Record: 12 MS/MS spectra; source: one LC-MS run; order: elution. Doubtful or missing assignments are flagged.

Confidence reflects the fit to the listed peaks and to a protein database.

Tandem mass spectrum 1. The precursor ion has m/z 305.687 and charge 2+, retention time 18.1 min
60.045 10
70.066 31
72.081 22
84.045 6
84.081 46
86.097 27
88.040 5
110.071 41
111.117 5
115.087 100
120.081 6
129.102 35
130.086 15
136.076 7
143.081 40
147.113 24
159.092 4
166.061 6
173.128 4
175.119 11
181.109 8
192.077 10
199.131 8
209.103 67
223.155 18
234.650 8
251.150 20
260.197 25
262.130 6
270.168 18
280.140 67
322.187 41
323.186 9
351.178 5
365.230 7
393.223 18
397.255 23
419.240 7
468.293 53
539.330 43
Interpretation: unidentified
Measured neutral mass: 609.359 Da

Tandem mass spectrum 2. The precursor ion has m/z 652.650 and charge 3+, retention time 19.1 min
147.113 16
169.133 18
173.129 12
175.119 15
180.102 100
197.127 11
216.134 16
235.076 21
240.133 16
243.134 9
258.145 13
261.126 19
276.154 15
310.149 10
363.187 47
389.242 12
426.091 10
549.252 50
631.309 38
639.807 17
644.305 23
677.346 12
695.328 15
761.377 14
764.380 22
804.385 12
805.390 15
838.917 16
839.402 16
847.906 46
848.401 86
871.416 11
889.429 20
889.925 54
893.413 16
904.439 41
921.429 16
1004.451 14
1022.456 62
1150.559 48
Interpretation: unknown
Measured neutral mass: 1954.928 Da

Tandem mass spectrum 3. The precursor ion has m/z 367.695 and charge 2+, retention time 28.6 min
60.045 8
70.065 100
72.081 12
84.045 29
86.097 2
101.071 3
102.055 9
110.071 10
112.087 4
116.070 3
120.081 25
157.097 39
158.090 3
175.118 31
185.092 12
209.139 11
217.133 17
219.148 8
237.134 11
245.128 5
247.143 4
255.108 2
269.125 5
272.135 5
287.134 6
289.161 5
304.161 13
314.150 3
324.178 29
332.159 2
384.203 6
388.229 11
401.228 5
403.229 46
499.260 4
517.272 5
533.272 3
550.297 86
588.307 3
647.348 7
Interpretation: no confident match
Measured neutral mass: 733.375 Da

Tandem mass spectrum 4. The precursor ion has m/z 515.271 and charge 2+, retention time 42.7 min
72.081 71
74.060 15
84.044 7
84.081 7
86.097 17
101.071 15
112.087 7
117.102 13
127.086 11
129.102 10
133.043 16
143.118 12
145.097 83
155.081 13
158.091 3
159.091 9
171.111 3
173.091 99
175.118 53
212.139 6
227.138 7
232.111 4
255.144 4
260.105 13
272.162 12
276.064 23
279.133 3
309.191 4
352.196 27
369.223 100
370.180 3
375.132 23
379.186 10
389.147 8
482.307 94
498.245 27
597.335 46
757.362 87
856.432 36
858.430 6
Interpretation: unknown
Measured neutral mass: 1028.527 Da
Some peaks fit a peptide that may have been co-isolated: TAVC(+57.02)DIPPR/2 at m/z 514.76, with 173.091 b2; 175.118 y1; 272.162 b3; 369.223 y3; 482.307 y4; 597.335 y5; 757.362 y6; 856.432 y7

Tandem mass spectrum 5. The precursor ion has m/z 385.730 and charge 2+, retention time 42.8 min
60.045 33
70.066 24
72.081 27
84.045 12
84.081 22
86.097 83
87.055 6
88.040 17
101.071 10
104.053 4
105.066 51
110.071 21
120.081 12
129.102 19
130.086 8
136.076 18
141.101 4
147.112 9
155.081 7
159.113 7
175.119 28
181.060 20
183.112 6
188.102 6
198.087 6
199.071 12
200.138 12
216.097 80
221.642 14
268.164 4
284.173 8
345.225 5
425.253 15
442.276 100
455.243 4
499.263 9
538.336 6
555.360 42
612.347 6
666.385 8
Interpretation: none found
Measured neutral mass: 769.445 Da

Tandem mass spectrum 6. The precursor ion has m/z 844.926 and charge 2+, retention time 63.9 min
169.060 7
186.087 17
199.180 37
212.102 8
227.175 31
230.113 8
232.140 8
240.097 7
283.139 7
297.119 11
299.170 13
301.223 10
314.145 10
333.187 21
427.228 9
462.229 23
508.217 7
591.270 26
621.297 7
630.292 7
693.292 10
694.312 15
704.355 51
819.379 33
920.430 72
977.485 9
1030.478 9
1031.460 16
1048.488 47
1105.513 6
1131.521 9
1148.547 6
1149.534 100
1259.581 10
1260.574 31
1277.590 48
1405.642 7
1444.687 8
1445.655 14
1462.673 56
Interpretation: unknown
Measured neutral mass: 1687.837 Da

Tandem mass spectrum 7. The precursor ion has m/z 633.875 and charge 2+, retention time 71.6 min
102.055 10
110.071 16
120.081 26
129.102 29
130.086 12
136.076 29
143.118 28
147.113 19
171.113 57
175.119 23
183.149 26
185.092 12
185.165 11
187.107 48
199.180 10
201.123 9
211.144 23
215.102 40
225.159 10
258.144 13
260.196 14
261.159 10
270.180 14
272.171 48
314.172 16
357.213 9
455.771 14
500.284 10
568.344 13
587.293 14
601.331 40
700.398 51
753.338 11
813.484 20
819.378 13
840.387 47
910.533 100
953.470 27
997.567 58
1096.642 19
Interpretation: no peptide assigned
Measured neutral mass: 1265.735 Da

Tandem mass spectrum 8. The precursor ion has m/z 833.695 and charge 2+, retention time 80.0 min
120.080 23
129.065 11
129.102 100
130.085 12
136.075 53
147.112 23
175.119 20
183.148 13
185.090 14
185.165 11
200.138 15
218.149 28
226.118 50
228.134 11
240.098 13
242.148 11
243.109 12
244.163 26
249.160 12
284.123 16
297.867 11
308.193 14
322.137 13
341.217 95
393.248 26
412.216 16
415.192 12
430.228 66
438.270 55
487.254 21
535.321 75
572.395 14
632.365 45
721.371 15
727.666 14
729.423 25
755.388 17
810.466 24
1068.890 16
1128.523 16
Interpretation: none found
Measured neutral mass: 1665.375 Da

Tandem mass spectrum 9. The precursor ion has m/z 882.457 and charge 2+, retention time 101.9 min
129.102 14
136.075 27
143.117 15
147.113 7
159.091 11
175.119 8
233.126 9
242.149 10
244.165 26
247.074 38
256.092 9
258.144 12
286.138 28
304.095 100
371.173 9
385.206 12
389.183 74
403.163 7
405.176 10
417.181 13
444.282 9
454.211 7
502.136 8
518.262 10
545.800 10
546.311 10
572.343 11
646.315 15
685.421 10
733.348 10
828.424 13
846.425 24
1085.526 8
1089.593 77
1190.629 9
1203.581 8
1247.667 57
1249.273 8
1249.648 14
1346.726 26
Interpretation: unidentified
Measured neutral mass: 1762.899 Da

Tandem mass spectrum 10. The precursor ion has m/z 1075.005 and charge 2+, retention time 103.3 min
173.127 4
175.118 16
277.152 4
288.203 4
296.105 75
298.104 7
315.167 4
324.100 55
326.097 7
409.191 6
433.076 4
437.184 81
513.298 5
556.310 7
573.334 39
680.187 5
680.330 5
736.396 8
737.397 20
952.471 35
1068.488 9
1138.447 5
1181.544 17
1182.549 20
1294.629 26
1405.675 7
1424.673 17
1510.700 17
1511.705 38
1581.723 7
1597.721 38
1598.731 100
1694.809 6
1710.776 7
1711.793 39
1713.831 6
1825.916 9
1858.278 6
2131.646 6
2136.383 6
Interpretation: not identified
Measured neutral mass: 2147.995 Da

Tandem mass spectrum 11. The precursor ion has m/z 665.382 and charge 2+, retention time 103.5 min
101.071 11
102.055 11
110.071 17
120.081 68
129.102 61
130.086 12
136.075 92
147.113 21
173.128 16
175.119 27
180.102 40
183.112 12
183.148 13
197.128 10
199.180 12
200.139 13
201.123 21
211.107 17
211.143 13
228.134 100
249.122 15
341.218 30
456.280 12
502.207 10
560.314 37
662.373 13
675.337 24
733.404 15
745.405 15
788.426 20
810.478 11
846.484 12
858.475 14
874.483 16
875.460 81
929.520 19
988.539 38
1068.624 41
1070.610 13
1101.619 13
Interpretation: not identified
Measured neutral mass: 1328.749 Da

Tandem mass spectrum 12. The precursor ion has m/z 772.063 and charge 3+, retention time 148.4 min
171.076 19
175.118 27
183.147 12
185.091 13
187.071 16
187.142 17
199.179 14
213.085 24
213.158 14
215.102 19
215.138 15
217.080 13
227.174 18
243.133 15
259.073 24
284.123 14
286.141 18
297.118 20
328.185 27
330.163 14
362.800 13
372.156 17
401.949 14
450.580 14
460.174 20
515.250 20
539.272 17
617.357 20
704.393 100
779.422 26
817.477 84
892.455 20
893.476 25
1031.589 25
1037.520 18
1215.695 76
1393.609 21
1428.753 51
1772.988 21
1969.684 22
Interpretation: not identified
Measured neutral mass: 2313.167 Da

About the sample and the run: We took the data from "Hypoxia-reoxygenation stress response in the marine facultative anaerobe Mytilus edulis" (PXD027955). Species of origin: Mytilus edulis. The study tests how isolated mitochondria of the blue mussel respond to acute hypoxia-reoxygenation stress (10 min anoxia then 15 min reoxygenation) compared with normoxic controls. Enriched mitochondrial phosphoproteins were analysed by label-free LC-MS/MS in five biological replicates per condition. Proteins were digested with trypsin. Analysis was carried out on Q Exactive.